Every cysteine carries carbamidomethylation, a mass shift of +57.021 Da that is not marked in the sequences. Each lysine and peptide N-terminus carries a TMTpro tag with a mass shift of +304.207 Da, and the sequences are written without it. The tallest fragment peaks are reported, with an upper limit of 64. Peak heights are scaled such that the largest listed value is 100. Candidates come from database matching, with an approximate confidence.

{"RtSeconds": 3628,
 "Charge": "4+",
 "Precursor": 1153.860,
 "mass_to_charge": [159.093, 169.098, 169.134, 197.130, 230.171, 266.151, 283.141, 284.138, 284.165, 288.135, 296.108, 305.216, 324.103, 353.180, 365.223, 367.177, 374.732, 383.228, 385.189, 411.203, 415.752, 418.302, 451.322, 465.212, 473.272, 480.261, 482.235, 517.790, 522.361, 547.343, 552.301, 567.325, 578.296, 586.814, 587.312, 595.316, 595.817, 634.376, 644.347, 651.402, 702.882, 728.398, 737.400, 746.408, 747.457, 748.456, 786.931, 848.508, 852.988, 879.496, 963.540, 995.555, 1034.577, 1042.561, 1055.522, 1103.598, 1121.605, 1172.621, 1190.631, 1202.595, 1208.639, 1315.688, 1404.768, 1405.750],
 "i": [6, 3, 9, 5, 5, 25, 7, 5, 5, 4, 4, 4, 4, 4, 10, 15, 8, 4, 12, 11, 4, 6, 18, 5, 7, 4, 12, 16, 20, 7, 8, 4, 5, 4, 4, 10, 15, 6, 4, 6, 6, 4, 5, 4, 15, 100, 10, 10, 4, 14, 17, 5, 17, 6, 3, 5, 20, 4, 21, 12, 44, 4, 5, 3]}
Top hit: LESLTDASSPVSVLVWTTQPWTIPANQAICYMPEAK
Assignment confidence: high
Chemical formula: C196[13C]14H329N45[15N]4O62S2; Calculated mass: 4611.3890 Da; Share of listed intensity explained: 72%; Cleavages seen: 18 of 35; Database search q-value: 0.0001; Protein match: Isoleucine--tRNA ligase, mitochondrial (Iars2, Q8BIJ6); Taxon: Mus musculus; Neutral mass: 4611.411 Da; Residues the ladder does not order: P10-V11, S12-A28
Assigned peaks: 451.322 is y1 | 522.361 is y2 | 651.402 is y3 | 748.456 is y4 | 374.732 is y4(2+) | 879.496 is y5 | 1042.561 is y6 | 1202.595 is y7 | 1315.688 is y8 | 418.302 is b1 | 547.343 is b2 | 634.376 is b3 | 747.457 is b4 | 848.508 is b5 | 963.540 is b6 | 1034.577 is b7 | 1121.605 is b8 | 1208.639 is b9 | 1404.768 is b11 | 1103.598 is b8-H2O | 1190.631 is b9-H2O | 169.098 is int PA | 169.134 is int PV-CO | 197.130 is int PV | 283.141 is int PAN | 284.138 is int PW | 288.135 is int WT | 296.108 is int CY-CO | 324.103 is int CY | 367.177 is int PWT-H2O | 383.228 is int PVSV | 385.189 is int PWT | 411.203 is int PANQ | 482.235 is int PANQA | 159.093 is immonium W | 305.216 is whole tag

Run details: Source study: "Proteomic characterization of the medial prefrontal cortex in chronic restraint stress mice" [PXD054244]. Origin (species): Mus musculus. Experimental condition: material: medial prefrontal cortex. The enzyme used for digestion was trypsin. Measured on Orbitrap Fusion Lumos.